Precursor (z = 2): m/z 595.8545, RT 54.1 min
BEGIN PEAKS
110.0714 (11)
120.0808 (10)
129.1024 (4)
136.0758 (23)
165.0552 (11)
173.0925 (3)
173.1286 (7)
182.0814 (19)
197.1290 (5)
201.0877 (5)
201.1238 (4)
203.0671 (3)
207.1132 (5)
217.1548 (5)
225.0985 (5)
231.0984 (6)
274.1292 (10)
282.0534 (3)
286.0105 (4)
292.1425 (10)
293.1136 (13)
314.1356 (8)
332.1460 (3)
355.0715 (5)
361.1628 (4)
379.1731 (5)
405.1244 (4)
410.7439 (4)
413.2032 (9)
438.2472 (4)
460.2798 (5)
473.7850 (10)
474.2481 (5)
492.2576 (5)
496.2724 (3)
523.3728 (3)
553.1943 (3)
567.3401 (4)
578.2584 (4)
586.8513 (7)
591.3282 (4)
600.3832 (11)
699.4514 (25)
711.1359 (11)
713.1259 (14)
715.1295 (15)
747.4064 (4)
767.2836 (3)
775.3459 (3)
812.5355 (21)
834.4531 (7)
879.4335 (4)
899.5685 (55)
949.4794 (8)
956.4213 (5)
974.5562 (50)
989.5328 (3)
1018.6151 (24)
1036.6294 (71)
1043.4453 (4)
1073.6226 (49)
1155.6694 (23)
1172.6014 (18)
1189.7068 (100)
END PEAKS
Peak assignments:
imm. H 110.0714
int SI-28 173.1286
int SI 201.1238
y2 217.1548
int HS 225.0985
b3-18 274.1292
b3 292.1425
b4-18 361.1628
b4 379.1731
b9^2 438.2472
b5-18 474.2481
b5 492.2576
y11^2 567.3401
parent-18^2 586.8513
b6 591.3282
y6 600.3832
y7 699.4514
y8 812.5355
y9 899.5685
b10 974.5562
y10-18 1018.6151
y10 1036.6294
b11 1073.6226
Candidates, best first: {"GPHSIVGRAVVV": "high"}
PTMs: none | Formula: C53H91N17O14 | Intensity explained: 50% | Protein: Extracellular superoxide dismutase [Cu-Zn] (SOD3, P08294) | Protein positions: 169-180 | Protein's organism: Homo sapiens | Precursor neutral mass: 1189.694 Da

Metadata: The sample was prepared from Homo sapiens. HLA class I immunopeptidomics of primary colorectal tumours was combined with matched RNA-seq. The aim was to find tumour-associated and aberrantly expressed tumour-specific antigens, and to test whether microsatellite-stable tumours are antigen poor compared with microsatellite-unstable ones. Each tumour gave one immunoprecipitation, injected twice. Recorded for this sample: material: primary tumor tissue (large intestine); clinical group: mucinous adenocarcinoma; extract: HLA class I peptides (W6/32 immunoprecipitation). Digestion enzyme: none used. The instrument used was Orbitrap Ascend.